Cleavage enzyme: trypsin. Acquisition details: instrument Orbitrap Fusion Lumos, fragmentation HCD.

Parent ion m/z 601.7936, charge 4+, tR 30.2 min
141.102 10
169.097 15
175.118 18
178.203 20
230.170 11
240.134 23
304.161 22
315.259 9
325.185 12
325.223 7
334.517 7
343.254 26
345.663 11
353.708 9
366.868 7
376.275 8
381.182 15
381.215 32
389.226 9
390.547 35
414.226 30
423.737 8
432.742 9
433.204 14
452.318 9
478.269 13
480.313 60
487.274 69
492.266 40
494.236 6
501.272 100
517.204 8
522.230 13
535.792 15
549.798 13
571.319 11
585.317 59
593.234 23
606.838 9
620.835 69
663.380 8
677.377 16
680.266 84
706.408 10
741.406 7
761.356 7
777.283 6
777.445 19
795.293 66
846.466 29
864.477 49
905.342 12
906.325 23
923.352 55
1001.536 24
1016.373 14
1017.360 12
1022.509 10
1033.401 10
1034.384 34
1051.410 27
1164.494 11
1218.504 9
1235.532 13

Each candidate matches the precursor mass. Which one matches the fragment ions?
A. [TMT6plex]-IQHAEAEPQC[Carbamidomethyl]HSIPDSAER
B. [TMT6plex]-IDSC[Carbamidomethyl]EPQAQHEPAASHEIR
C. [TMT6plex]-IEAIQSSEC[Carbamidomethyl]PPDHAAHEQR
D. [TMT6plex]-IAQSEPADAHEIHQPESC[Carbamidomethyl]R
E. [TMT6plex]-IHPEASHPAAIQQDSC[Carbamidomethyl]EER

Answer: E
Per candidate, the matched b and y ions number 3 for A, 2 for B, 2 for C, 2 for D and 29 for E.

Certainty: 99%
Identified fragments: 141.102 [internal-PA-CO], 169.097 [internal-PA], 175.118 [y1], 230.170 [whole tag], 240.134 [internal-PAA], 304.161 [y2], 315.259 [a1], 334.517 [b7(3+)], 343.254 [b1], 353.708 [b4(2+)], 366.868 [b8(3+)], 389.226 [b5(2+)], 390.547 [b9(3+)], 414.226 [b10(3+)], 423.737 [b6-H2O(2+)], 432.742 [b6(2+)], 433.204 [y3], 452.318 [a2], 480.313 [b2], 492.266 [b7-H2O(2+)], 501.272 [b7(2+)], 517.204 [y8-H2O(2+)], 522.230 [internal-PEASH], 549.798 [b8(2+)], 585.317 [b9(2+)], 593.234 [y4], 620.835 [b10(2+)], 677.377 [b11(2+)], 680.266 [y5], 706.408 [b4], 741.406 [b12(2+)], 777.283 [y6-H2O], 777.445 [b5], 795.293 [y6], 846.466 [b6-H2O], 864.477 [b6], 905.342 [y7-H2O], 906.325 [y7-NH3], 923.352 [y7], 1001.536 [b7], 1033.401 [y8-H2O], 1034.384 [y8-NH3], 1051.410 [y8], 1164.494 [y9], 1218.504 [y10-NH3], 1235.532 [y10]